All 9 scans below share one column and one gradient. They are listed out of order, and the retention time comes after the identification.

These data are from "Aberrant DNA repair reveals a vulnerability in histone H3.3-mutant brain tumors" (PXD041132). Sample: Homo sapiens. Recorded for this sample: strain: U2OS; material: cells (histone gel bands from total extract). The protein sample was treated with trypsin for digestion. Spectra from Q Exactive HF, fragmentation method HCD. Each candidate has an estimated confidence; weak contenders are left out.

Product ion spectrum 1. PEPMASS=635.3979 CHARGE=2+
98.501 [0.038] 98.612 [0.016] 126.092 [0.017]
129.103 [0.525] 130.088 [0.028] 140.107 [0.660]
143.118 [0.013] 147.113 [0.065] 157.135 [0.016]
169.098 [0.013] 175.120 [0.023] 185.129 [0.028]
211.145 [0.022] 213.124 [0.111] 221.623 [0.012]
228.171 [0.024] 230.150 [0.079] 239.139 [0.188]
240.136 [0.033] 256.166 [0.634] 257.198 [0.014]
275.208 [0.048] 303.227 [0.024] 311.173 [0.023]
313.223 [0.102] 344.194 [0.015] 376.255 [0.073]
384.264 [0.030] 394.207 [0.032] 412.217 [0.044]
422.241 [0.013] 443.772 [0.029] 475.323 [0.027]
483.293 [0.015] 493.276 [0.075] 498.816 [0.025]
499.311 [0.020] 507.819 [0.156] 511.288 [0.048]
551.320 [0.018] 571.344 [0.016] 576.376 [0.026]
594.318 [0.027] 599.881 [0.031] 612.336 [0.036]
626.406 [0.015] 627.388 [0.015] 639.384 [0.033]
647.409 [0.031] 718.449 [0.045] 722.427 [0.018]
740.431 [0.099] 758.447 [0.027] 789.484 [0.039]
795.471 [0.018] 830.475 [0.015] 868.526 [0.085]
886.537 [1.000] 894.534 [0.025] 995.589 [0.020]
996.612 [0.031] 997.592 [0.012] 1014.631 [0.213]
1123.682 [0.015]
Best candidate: AKLANPSIVTKK
Conf.: 85%
Could also be: AKLAPNSIVTKK (prob. 10%)
Two adjacent residues could be the other way round.
Peak assignments for the first candidate:
98.501 [0.038](?) 98.612 [0.016](?) 126.092 [0.017](?)
129.103 [0.525](y1-H2O) 130.088 [0.028](y1-NH3) 140.107 [0.660](?)
143.118 [0.013](?) 147.113 [0.065](y1) 157.135 [0.016](?)
169.098 [0.013](?) 175.120 [0.023](?) 185.129 [0.028](?)
211.145 [0.022](?) 213.124 [0.111](?) 221.623 [0.012](?)
228.171 [0.024](?) 230.150 [0.079](?) 239.139 [0.188](?)
240.136 [0.033](?) 256.166 [0.634](?) 257.198 [0.014](y2-H2O)
275.208 [0.048](y2) 303.227 [0.024](?) 311.173 [0.023](?)
313.223 [0.102](b3) 344.194 [0.015](?) 376.255 [0.073](y3)
384.264 [0.030](b4) 394.207 [0.032](?) 412.217 [0.044](int(NPSI))
422.241 [0.013](?) 443.772 [0.029](y8++) 475.323 [0.027](y4)
483.293 [0.015](?) 493.276 [0.075](?) 498.816 [0.025](?)
499.311 [0.020](?) 507.819 [0.156](?) 511.288 [0.048](?)
551.320 [0.018](?) 571.344 [0.016](?) 576.376 [0.026](?)
594.318 [0.027](?) 599.881 [0.031](y11++) 612.336 [0.036](?)
626.406 [0.015](?) 627.388 [0.015](?) 639.384 [0.033](?)
647.409 [0.031](?) 718.449 [0.045](?) 722.427 [0.018](?)
740.431 [0.099](?) 758.447 [0.027](?) 789.484 [0.039](?)
795.471 [0.018](b8) 830.475 [0.015](?) 868.526 [0.085](y8-H2O)
886.537 [1.000](y8) 894.534 [0.025](b9) 995.589 [0.020](b10)
996.612 [0.031](?) 997.592 [0.012](?) 1014.631 [0.213](?)
1123.682 [0.015](b11)
tR = 27.8 min

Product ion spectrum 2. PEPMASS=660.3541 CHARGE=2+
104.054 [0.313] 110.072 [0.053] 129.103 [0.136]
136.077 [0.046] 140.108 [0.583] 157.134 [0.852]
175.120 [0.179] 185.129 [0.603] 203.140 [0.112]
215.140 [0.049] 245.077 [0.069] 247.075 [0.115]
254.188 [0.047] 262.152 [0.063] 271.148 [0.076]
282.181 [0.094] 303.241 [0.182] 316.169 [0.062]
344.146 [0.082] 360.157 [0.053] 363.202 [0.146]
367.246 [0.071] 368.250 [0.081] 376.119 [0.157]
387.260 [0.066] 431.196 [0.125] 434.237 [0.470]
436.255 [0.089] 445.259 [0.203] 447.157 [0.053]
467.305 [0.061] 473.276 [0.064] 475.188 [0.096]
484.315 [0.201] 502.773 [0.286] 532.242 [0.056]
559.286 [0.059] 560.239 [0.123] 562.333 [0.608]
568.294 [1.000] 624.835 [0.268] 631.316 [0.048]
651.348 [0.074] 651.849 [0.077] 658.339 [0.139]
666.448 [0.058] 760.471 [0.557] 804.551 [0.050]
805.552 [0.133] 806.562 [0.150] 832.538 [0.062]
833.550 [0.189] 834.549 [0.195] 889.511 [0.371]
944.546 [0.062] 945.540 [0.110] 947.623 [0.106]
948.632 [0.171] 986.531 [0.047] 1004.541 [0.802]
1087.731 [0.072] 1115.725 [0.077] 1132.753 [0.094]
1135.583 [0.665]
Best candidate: ALMDEVVKATSR
Conf.: 99%
Could also be: nothing close
Peak assignments:
104.054 [0.313](immonium M) 110.072 [0.053](?) 129.103 [0.136](?)
136.077 [0.046](?) 140.108 [0.583](?) 157.134 [0.852](a2)
175.120 [0.179](y1) 185.129 [0.603](b2) 203.140 [0.112](?)
215.140 [0.049](?) 245.077 [0.069](int(DE)) 247.075 [0.115](int(MD))
254.188 [0.047](?) 262.152 [0.063](y2) 271.148 [0.076](?)
282.181 [0.094](?) 303.241 [0.182](?) 316.169 [0.062](b3)
344.146 [0.082](int(DEV)) 360.157 [0.053](int(LMD)) 363.202 [0.146](y3)
367.246 [0.071](?) 368.250 [0.081](?) 376.119 [0.157](int(MDE))
387.260 [0.066](?) 431.196 [0.125](b4) 434.237 [0.470](y4)
436.255 [0.089](y8-H2O++) 445.259 [0.203](y8++) 447.157 [0.053](?)
467.305 [0.061](?) 473.276 [0.064](?) 475.188 [0.096](int(MDEV))
484.315 [0.201](?) 502.773 [0.286](y9++) 532.242 [0.056](a5)
559.286 [0.059](y10-H2O++) 560.239 [0.123](b5) 562.333 [0.608](y5)
568.294 [1.000](y10++) 624.835 [0.268](y11++) 631.316 [0.048](?)
651.348 [0.074](parent-H2O++) 651.849 [0.077](parent-NH3++) 658.339 [0.139](?)
666.448 [0.058](?) 760.471 [0.557](y7) 804.551 [0.050](?)
805.552 [0.133](?) 806.562 [0.150](?) 832.538 [0.062](?)
833.550 [0.189](?) 834.549 [0.195](?) 889.511 [0.371](y8)
944.546 [0.062](?) 945.540 [0.110](?) 947.623 [0.106](?)
948.632 [0.171](?) 986.531 [0.047](y9-H2O) 1004.541 [0.802](y9)
1087.731 [0.072](?) 1115.725 [0.077](?) 1132.753 [0.094](?)
1135.583 [0.665](y10)
tR = 49.1 min

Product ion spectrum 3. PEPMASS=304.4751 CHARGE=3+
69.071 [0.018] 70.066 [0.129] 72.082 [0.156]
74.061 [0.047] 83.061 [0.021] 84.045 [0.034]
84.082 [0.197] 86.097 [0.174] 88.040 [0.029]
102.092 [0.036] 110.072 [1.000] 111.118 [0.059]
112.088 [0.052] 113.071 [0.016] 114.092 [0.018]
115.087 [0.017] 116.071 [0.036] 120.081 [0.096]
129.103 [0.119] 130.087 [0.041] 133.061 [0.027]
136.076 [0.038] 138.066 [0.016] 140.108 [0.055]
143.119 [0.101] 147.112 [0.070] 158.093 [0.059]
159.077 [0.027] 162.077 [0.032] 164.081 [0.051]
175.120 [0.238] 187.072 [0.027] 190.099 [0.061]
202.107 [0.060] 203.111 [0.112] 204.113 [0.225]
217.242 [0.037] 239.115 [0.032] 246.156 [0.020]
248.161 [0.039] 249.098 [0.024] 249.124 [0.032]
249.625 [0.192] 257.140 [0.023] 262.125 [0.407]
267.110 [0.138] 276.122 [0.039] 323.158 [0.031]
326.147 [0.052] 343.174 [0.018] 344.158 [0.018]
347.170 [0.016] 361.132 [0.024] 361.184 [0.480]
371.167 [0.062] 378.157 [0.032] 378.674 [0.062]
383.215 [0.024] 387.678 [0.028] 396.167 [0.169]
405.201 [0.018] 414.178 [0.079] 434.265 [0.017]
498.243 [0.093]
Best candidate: HEFHGER
Conf.: 99%
Could also be: nothing close
Peak assignments:
69.071 [0.018](?) 70.066 [0.129](?) 72.082 [0.156](?)
74.061 [0.047](?) 83.061 [0.021](?) 84.045 [0.034](immonium E-H2O)
84.082 [0.197](?) 86.097 [0.174](?) 88.040 [0.029](?)
102.092 [0.036](?) 110.072 [1.000](immonium H) 111.118 [0.059](?)
112.088 [0.052](immonium R-NH3) 113.071 [0.016](?) 114.092 [0.018](?)
115.087 [0.017](?) 116.071 [0.036](?) 120.081 [0.096](immonium F)
129.103 [0.119](?) 130.087 [0.041](?) 133.061 [0.027](?)
136.076 [0.038](?) 138.066 [0.016](?) 140.108 [0.055](?)
143.119 [0.101](?) 147.112 [0.070](?) 158.093 [0.059](y1-NH3)
159.077 [0.027](int(GE-CO)) 162.077 [0.032](?) 164.081 [0.051](?)
175.120 [0.238](y1) 187.072 [0.027](int(GE)) 190.099 [0.061](?)
202.107 [0.060](?) 203.111 [0.112](?) 204.113 [0.225](?)
217.242 [0.037](?) 239.115 [0.032](a2) 246.156 [0.020](?)
248.161 [0.039](?) 249.098 [0.024](b2-H2O) 249.124 [0.032](?)
249.625 [0.192](y4++) 257.140 [0.023](?) 262.125 [0.407](?)
267.110 [0.138](b2) 276.122 [0.039](b4++) 323.158 [0.031](y5++)
326.147 [0.052](?) 343.174 [0.018](y3-H2O) 344.158 [0.018](y3-NH3)
347.170 [0.016](?) 361.132 [0.024](?) 361.184 [0.480](y3)
371.167 [0.062](?) 378.157 [0.032](?) 378.674 [0.062](y6-H2O++)
383.215 [0.024](?) 387.678 [0.028](y6++) 396.167 [0.169](b3-H2O)
405.201 [0.018](?) 414.178 [0.079](b3) 434.265 [0.017](?)
498.243 [0.093](y4)
tR = 24.5 min

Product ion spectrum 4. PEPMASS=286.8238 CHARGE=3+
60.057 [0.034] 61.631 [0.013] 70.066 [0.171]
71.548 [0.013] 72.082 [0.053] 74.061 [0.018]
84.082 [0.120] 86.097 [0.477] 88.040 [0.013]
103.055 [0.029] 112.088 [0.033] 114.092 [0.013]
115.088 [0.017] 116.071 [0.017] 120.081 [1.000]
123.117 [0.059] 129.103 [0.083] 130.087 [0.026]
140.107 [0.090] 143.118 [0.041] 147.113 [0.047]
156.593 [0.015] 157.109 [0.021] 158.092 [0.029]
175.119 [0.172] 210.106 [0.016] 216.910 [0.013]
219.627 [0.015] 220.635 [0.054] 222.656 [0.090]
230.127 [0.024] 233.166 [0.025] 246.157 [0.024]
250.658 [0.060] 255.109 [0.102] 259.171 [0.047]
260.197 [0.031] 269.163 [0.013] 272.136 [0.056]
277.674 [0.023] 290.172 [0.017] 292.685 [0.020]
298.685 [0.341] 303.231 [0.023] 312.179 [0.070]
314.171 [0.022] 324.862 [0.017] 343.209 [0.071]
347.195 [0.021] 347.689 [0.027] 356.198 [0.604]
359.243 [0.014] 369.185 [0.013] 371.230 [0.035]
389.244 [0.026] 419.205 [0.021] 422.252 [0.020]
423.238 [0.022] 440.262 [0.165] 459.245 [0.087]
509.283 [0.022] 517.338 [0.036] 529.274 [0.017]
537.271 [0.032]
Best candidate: FDRPPAR
Conf.: 99%
Could also be: nothing close
Peak assignments:
60.057 [0.034](?) 61.631 [0.013](?) 70.066 [0.171](immonium P)
71.548 [0.013](?) 72.082 [0.053](?) 74.061 [0.018](?)
84.082 [0.120](?) 86.097 [0.477](?) 88.040 [0.013](immonium D)
103.055 [0.029](?) 112.088 [0.033](immonium R-NH3) 114.092 [0.013](?)
115.088 [0.017](?) 116.071 [0.017](?) 120.081 [1.000](immonium F)
123.117 [0.059](?) 129.103 [0.083](?) 130.087 [0.026](?)
140.107 [0.090](?) 143.118 [0.041](?) 147.113 [0.047](?)
156.593 [0.015](?) 157.109 [0.021](y1-H2O) 158.092 [0.029](y1-NH3)
175.119 [0.172](y1) 210.106 [0.016](b3++) 216.910 [0.013](?)
219.627 [0.015](?) 220.635 [0.054](y4++) 222.656 [0.090](?)
230.127 [0.024](?) 233.166 [0.025](?) 246.157 [0.024](y2)
250.658 [0.060](?) 255.109 [0.102](?) 259.171 [0.047](?)
260.197 [0.031](?) 269.163 [0.013](?) 272.136 [0.056](int(DR))
277.674 [0.023](?) 290.172 [0.017](y5-NH3++) 292.685 [0.020](?)
298.685 [0.341](y5++) 303.231 [0.023](?) 312.179 [0.070](?)
314.171 [0.022](?) 324.862 [0.017](?) 343.209 [0.071](y3)
347.195 [0.021](y6-H2O++) 347.689 [0.027](y6-NH3++) 356.198 [0.604](y6++)
359.243 [0.014](?) 369.185 [0.013](?) 371.230 [0.035](?)
389.244 [0.026](?) 419.205 [0.021](b3) 422.252 [0.020](y4-H2O)
423.238 [0.022](y4-NH3) 440.262 [0.165](y4) 459.245 [0.087](?)
509.283 [0.022](?) 517.338 [0.036](?) 529.274 [0.017](?)
537.271 [0.032](?)
tR = 28.2 min

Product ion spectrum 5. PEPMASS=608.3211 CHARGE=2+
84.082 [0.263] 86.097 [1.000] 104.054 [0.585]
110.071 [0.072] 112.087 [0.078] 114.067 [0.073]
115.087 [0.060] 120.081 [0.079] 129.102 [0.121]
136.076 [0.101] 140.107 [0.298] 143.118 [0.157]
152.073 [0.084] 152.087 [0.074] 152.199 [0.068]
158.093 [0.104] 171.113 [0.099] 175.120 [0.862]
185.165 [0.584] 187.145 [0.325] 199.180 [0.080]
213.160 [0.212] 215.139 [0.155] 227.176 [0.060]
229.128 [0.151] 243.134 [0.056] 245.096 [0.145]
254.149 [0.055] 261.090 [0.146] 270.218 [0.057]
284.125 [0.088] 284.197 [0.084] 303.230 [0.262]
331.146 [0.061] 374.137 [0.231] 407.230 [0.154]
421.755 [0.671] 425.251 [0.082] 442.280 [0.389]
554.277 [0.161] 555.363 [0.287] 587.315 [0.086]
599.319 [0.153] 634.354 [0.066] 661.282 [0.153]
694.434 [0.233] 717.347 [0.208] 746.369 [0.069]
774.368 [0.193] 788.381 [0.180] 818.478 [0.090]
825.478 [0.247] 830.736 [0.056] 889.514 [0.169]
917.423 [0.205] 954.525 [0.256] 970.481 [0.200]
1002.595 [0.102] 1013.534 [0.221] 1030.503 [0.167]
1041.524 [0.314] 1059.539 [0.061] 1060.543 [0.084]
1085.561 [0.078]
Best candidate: [Acetyl]-AMEMRLPVAR
Conf.: 99%
Could also be: nothing close
Peak assignments:
84.082 [0.263](?) 86.097 [1.000](immonium L/I) 104.054 [0.585](immonium M)
110.071 [0.072](?) 112.087 [0.078](immonium R-NH3) 114.067 [0.073](?)
115.087 [0.060](?) 120.081 [0.079](?) 129.102 [0.121](?)
136.076 [0.101](?) 140.107 [0.298](?) 143.118 [0.157](int(VA-CO))
152.073 [0.084](?) 152.087 [0.074](?) 152.199 [0.068](?)
158.093 [0.104](y1-NH3) 171.113 [0.099](int(VA)) 175.120 [0.862](y1)
185.165 [0.584](?) 187.145 [0.325](?) 199.180 [0.080](?)
213.160 [0.212](?) 215.139 [0.155](?) 227.176 [0.060](?)
229.128 [0.151](y2-NH3) 243.134 [0.056](?) 245.096 [0.145](b2)
254.149 [0.055](?) 261.090 [0.146](int(ME)) 270.218 [0.057](?)
284.125 [0.088](?) 284.197 [0.084](?) 303.230 [0.262](?)
331.146 [0.061](b5++) 374.137 [0.231](b3) 407.230 [0.154](?)
421.755 [0.671](y7++) 425.251 [0.082](y4-NH3) 442.280 [0.389](y4)
554.277 [0.161](?) 555.363 [0.287](y5) 587.315 [0.086](?)
599.319 [0.153](parent-H2O++) 634.354 [0.066](?) 661.282 [0.153](b5)
694.434 [0.233](y6-NH3) 717.347 [0.208](?) 746.369 [0.069](a6)
774.368 [0.193](b6) 788.381 [0.180](?) 818.478 [0.090](?)
825.478 [0.247](y7-NH3) 830.736 [0.056](?) 889.514 [0.169](?)
917.423 [0.205](?) 954.525 [0.256](y8-NH3) 970.481 [0.200](b8)
1002.595 [0.102](?) 1013.534 [0.221](a9) 1030.503 [0.167](?)
1041.524 [0.314](b9) 1059.539 [0.061](?) 1060.543 [0.084](?)
1085.561 [0.078](y9-NH3)
tR = 53.8 min

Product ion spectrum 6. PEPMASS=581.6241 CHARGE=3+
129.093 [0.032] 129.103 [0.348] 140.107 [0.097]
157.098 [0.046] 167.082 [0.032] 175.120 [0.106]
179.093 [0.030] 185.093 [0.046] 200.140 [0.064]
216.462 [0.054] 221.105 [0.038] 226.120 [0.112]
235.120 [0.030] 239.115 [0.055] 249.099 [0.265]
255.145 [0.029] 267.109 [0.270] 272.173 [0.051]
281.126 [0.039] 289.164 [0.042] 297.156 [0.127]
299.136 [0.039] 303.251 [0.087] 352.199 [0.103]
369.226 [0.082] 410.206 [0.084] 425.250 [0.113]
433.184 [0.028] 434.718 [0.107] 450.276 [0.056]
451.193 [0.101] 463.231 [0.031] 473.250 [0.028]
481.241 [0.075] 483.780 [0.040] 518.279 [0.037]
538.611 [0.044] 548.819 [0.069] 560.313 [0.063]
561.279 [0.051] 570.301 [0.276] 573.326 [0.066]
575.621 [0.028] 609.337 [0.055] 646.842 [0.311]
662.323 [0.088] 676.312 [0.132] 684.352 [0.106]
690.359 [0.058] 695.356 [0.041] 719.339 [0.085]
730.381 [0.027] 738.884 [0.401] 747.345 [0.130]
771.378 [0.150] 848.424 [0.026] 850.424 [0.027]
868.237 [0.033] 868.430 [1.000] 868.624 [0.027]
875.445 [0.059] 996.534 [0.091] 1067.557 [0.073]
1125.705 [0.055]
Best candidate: [Acetyl]-SHPSPQAKPSNPSNPR
Conf.: 99%
Could also be: nothing close
Peak assignments:
129.093 [0.032](?) 129.103 [0.348](?) 140.107 [0.097](?)
157.098 [0.046](int(PS-CO)) 167.082 [0.032](int(PS-H2O)) 175.120 [0.106](y1)
179.093 [0.030](?) 185.093 [0.046](int(PS)) 200.140 [0.064](int(AK))
216.462 [0.054](?) 221.105 [0.038](?) 226.120 [0.112](int(PQ))
235.120 [0.030](int(HP)) 239.115 [0.055](a2) 249.099 [0.265](b2-H2O)
255.145 [0.029](y2-NH3) 267.109 [0.270](b2) 272.173 [0.051](y2)
281.126 [0.039](int(PSN-H2O)) 289.164 [0.042](?) 297.156 [0.127](int(PQA))
299.136 [0.039](int(PSN)) 303.251 [0.087](?) 352.199 [0.103](?)
369.226 [0.082](?) 410.206 [0.084](int(PSPQ)) 425.250 [0.113](int(PQAK))
433.184 [0.028](b4-H2O) 434.718 [0.107](y8++) 450.276 [0.056](?)
451.193 [0.101](b4) 463.231 [0.031](?) 473.250 [0.028](y4)
481.241 [0.075](int(PSPQA)) 483.780 [0.040](?) 518.279 [0.037](?)
538.611 [0.044](y15+++) 548.819 [0.069](?) 560.313 [0.063](?)
561.279 [0.051](?) 570.301 [0.276](y5) 573.326 [0.066](?)
575.621 [0.028](parent-H2O+++) 609.337 [0.055](int(PSPQAK)) 646.842 [0.311](y12++)
662.323 [0.088](?) 676.312 [0.132](b6) 684.352 [0.106](y6)
690.359 [0.058](y13++) 695.356 [0.041](?) 719.339 [0.085](?)
730.381 [0.027](y14-NH3++) 738.884 [0.401](y14++) 747.345 [0.130](b7)
771.378 [0.150](y7) 848.424 [0.026](?) 850.424 [0.027](y8-H2O)
868.237 [0.033](?) 868.430 [1.000](y8) 868.624 [0.027](?)
875.445 [0.059](b8) 996.534 [0.091](y9) 1067.557 [0.073](y10)
1125.705 [0.055](?)
tR = 28.2 min

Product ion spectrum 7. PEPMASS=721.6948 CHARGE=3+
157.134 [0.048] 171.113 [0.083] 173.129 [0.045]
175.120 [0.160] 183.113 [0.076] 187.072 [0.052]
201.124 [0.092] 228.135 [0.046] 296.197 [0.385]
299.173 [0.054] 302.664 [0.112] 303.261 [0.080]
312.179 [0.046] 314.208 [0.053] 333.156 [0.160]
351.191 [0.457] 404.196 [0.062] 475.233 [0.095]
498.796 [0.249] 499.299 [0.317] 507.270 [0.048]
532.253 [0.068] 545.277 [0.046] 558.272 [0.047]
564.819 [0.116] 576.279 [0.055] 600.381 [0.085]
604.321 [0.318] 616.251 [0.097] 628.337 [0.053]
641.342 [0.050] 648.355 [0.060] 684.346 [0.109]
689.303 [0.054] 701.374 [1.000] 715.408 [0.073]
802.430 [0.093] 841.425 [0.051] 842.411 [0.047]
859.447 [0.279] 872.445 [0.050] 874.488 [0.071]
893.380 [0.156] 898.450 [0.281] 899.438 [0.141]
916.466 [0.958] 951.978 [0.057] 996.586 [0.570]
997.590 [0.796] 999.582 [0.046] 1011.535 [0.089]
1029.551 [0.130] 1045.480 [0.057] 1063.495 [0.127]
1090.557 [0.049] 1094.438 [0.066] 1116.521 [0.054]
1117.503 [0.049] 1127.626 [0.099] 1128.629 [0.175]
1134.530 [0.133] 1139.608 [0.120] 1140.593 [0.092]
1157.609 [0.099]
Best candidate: FGQAATMEGIGAIGGTPPAFNR
Conf.: 99%
Could also be: nothing close
Peak assignments:
157.134 [0.048](?) 171.113 [0.083](int(GI)) 173.129 [0.045](?)
175.120 [0.160](y1) 183.113 [0.076](?) 187.072 [0.052](int(EG))
201.124 [0.092](?) 228.135 [0.046](int(GIG)) 296.197 [0.385](?)
299.173 [0.054](int(GIGA)) 302.664 [0.112](y5++) 303.261 [0.080](?)
312.179 [0.046](?) 314.208 [0.053](?) 333.156 [0.160](b3)
351.191 [0.457](y6++) 404.196 [0.062](b4) 475.233 [0.095](b5)
498.796 [0.249](?) 499.299 [0.317](?) 507.270 [0.048](y4)
532.253 [0.068](?) 545.277 [0.046](?) 558.272 [0.047](b6-H2O)
564.819 [0.116](?) 576.279 [0.055](b6) 600.381 [0.085](?)
604.321 [0.318](y5) 616.251 [0.097](?) 628.337 [0.053](?)
641.342 [0.050](?) 648.355 [0.060](?) 684.346 [0.109](y6-NH3)
689.303 [0.054](b7-H2O) 701.374 [1.000](y6) 715.408 [0.073](?)
802.430 [0.093](y7) 841.425 [0.051](y8-H2O) 842.411 [0.047](y8-NH3)
859.447 [0.279](y8) 872.445 [0.050](?) 874.488 [0.071](?)
893.380 [0.156](b9) 898.450 [0.281](y9-H2O) 899.438 [0.141](y9-NH3)
916.466 [0.958](y9) 951.978 [0.057](?) 996.586 [0.570](?)
997.590 [0.796](?) 999.582 [0.046](?) 1011.535 [0.089](y10-H2O)
1029.551 [0.130](y10) 1045.480 [0.057](b11-H2O) 1063.495 [0.127](b11)
1090.557 [0.049](?) 1094.438 [0.066](?) 1116.521 [0.054](b12-H2O)
1117.503 [0.049](b12-NH3) 1127.626 [0.099](?) 1128.629 [0.175](?)
1134.530 [0.133](b12) 1139.608 [0.120](y12-H2O) 1140.593 [0.092](y12-NH3)
1157.609 [0.099](y12)
tR = 57.6 min

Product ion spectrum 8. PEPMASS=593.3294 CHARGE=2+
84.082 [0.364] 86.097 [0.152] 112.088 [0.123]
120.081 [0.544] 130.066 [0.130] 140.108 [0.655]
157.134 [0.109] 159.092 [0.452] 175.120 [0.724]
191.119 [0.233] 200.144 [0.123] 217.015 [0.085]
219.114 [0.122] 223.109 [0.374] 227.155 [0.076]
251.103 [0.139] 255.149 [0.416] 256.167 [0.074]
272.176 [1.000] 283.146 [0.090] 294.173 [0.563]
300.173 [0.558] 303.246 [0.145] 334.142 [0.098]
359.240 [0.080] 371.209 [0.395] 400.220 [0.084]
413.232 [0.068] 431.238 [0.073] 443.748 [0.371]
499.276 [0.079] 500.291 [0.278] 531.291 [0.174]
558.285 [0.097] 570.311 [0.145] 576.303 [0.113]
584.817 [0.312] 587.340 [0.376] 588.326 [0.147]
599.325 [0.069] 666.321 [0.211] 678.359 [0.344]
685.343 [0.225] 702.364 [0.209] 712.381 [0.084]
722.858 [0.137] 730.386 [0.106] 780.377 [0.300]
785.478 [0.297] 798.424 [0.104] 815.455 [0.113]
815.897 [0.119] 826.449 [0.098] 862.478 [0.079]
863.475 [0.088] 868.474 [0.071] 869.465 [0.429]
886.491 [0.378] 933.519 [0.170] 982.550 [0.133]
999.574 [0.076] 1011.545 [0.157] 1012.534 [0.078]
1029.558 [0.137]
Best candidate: WLAIDANARR
Conf.: 99%
Could also be: nothing close
Peak assignments:
84.082 [0.364](?) 86.097 [0.152](immonium L/I) 112.088 [0.123](immonium R-NH3)
120.081 [0.544](?) 130.066 [0.130](?) 140.108 [0.655](?)
157.134 [0.109](?) 159.092 [0.452](immonium W) 175.120 [0.724](y1)
191.119 [0.233](?) 200.144 [0.123](?) 217.015 [0.085](?)
219.114 [0.122](?) 223.109 [0.374](?) 227.155 [0.076](?)
251.103 [0.139](?) 255.149 [0.416](?) 256.167 [0.074](?)
272.176 [1.000](a2) 283.146 [0.090](?) 294.173 [0.563](y5++)
300.173 [0.558](b2) 303.246 [0.145](?) 334.142 [0.098](?)
359.240 [0.080](?) 371.209 [0.395](b3) 400.220 [0.084](?)
413.232 [0.068](?) 431.238 [0.073](?) 443.748 [0.371](y8++)
499.276 [0.079](y4-NH3) 500.291 [0.278](y9++) 531.291 [0.174](?)
558.285 [0.097](?) 570.311 [0.145](y5-NH3) 576.303 [0.113](?)
584.817 [0.312](parent-NH3++) 587.340 [0.376](y5) 588.326 [0.147](?)
599.325 [0.069](b5) 666.321 [0.211](?) 678.359 [0.344](?)
685.343 [0.225](y6-NH3) 702.364 [0.209](y6) 712.381 [0.084](?)
722.858 [0.137](?) 730.386 [0.106](?) 780.377 [0.300](?)
785.478 [0.297](?) 798.424 [0.104](y7-NH3) 815.455 [0.113](y7)
815.897 [0.119](?) 826.449 [0.098](?) 862.478 [0.079](?)
863.475 [0.088](?) 868.474 [0.071](y8-H2O) 869.465 [0.429](y8-NH3)
886.491 [0.378](y8) 933.519 [0.170](?) 982.550 [0.133](y9-NH3)
999.574 [0.076](y9) 1011.545 [0.157](b9) 1012.534 [0.078](?)
1029.558 [0.137](?)
tR = 44.0 min

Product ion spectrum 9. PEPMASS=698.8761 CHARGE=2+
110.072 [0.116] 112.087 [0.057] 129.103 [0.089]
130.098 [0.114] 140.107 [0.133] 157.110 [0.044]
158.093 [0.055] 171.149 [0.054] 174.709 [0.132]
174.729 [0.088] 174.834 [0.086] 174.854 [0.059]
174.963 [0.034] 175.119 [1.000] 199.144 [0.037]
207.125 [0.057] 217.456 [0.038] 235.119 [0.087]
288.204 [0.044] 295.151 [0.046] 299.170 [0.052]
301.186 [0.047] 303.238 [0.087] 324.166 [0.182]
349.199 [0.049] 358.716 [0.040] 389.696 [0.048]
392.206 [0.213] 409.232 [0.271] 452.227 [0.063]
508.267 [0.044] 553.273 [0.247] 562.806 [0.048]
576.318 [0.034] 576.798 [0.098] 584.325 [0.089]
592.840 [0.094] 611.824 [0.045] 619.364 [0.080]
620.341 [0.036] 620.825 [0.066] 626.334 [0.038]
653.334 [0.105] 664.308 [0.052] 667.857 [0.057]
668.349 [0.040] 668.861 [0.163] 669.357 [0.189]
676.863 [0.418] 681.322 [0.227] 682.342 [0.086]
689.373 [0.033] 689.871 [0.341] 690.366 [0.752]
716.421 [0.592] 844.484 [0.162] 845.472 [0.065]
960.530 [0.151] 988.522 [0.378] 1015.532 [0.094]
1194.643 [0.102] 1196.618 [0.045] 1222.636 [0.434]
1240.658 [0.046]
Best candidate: [Gln->pyro-Glu]-QTPSRQPPLPHR
Conf.: 99%
Could also be: nothing close
Peak assignments:
110.072 [0.116](immonium H) 112.087 [0.057](immonium R-NH3) 129.103 [0.089](?)
130.098 [0.114](?) 140.107 [0.133](?) 157.110 [0.044](y1-H2O)
158.093 [0.055](y1-NH3) 171.149 [0.054](?) 174.709 [0.132](?)
174.729 [0.088](?) 174.834 [0.086](?) 174.854 [0.059](?)
174.963 [0.034](?) 175.119 [1.000](y1) 199.144 [0.037](?)
207.125 [0.057](int(PH-CO)) 217.456 [0.038](?) 235.119 [0.087](int(PH))
288.204 [0.044](?) 295.151 [0.046](y2-NH3) 299.170 [0.052](?)
301.186 [0.047](?) 303.238 [0.087](?) 324.166 [0.182](?)
349.199 [0.049](?) 358.716 [0.040](y6++) 389.696 [0.048](b7++)
392.206 [0.213](y3-NH3) 409.232 [0.271](y3) 452.227 [0.063](?)
508.267 [0.044](?) 553.273 [0.247](b5) 562.806 [0.048](?)
576.318 [0.034](?) 576.798 [0.098](?) 584.325 [0.089](y10-NH3++)
592.840 [0.094](y10++) 611.824 [0.045](b11++) 619.364 [0.080](y5)
620.341 [0.036](?) 620.825 [0.066](?) 626.334 [0.038](?)
653.334 [0.105](?) 664.308 [0.052](b6-NH3) 667.857 [0.057](?)
668.349 [0.040](?) 668.861 [0.163](?) 669.357 [0.189](?)
676.863 [0.418](?) 681.322 [0.227](?) 682.342 [0.086](?)
689.373 [0.033](?) 689.871 [0.341](parent-H2O++) 690.366 [0.752](parent-NH3++)
716.421 [0.592](y6) 844.484 [0.162](y7) 845.472 [0.065](?)
960.530 [0.151](a9) 988.522 [0.378](b9) 1015.532 [0.094](?)
1194.643 [0.102](a11) 1196.618 [0.045](?) 1222.636 [0.434](b11)
1240.658 [0.046](?)
tR = 35.1 min